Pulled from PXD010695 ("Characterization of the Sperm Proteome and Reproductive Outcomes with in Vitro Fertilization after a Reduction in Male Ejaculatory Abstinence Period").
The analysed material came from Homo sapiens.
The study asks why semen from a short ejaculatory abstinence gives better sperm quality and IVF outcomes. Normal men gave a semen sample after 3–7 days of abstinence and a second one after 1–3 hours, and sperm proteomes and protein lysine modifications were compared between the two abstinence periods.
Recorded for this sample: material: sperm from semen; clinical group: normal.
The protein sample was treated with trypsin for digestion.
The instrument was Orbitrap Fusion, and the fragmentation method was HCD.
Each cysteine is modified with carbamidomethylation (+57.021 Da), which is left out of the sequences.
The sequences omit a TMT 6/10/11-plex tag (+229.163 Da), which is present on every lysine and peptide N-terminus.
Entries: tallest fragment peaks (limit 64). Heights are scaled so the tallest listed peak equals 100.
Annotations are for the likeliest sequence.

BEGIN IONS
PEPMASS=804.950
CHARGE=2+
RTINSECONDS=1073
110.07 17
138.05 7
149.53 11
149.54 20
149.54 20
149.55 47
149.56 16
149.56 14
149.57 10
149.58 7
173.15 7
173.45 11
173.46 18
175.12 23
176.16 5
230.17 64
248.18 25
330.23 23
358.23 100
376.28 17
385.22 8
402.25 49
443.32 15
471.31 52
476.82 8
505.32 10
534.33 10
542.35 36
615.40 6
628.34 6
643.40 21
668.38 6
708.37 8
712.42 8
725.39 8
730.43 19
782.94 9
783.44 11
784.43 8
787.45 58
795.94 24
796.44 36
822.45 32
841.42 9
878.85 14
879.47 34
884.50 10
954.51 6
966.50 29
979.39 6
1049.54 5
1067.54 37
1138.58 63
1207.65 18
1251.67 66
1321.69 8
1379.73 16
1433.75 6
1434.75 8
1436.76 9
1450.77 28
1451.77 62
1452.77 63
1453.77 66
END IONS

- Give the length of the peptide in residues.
  14 residues.

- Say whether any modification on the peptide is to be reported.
  None to report.

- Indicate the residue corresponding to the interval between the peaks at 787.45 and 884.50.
  They sit 97.05 apart, and that matches proline (P) (residue mass 97.05).

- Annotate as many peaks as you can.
  175.12,y1
402.25,y4
628.34,y6
725.39,y7
822.45,y8
879.47,y9
966.50,y10
1067.54,y11
1138.58,y12
1251.67,y13
358.23,b1
471.31,b2
542.35,b3
643.40,b4
730.43,b5
787.45,b6
884.50,b7
1207.65,b10
1321.69,b12
385.22,y4-NH3
708.37,y7-NH3
1049.54,y11-H2O
712.42,b5-H2O
330.23,a1
443.32,a2
615.40,a4
795.94,prec-H2O^2
796.44,prec-NH3^2
230.17,tag ion

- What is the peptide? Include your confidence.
  QIATSGPPPEGGLR, probability 0.99

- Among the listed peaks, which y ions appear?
  y1, y4, y6, y7, y8, y9, y10, y11, y12 and y13.

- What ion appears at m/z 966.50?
  The peak at m/z 966.50 comes from y10, that is, the last 10 residues (SGPPPEGGLR), charge 1+.

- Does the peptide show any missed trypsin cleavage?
  None.